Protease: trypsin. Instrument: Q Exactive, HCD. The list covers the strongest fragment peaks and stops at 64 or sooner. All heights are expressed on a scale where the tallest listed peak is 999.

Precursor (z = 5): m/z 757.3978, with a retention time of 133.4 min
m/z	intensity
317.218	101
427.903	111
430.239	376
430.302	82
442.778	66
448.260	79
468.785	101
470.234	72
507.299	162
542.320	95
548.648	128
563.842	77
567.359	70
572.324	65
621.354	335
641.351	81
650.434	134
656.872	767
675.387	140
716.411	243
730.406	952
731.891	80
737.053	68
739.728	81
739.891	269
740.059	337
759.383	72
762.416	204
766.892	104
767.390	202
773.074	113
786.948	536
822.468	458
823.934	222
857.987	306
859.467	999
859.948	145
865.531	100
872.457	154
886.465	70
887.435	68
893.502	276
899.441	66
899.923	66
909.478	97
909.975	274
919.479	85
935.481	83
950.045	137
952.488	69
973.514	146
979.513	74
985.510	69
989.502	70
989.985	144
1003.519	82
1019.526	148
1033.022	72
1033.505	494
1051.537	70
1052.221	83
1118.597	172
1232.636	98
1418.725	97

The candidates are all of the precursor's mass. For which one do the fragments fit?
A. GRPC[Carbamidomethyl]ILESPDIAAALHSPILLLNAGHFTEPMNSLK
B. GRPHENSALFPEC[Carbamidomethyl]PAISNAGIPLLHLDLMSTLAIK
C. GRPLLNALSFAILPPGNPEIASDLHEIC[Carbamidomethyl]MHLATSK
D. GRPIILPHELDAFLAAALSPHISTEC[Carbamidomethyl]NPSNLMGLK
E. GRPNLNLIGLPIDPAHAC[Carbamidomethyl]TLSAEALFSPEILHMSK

Choose D, GRPIILPHELDAFLAAALSPHISTEC[Carbamidomethyl]NPSNLMGLK. Matching b and y ions: 0 for A, 1 for B, 0 for C, 22 for D and 0 for E.

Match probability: 99%
Identified fragments: 317.218 -> y(3), 430.239 -> y(8)++, 442.778 -> b(8)++, 448.260 -> y(4), 507.299 -> b(9)++, 548.648 -> b(15)+++, 563.842 -> b(10)++, 572.324 -> b(16)+++, 621.354 -> b(11)++, 650.434 -> b(6), 656.872 -> b(12)++, 675.387 -> y(6), 730.406 -> b(13)++, 762.416 -> y(7), 786.948 -> b(14)++, 822.468 -> b(15)++, 857.987 -> b(16)++, 859.467 -> y(8), 893.502 -> b(17)++, 899.441 -> y(16)++, 950.045 -> b(18)++, 973.514 -> y(9)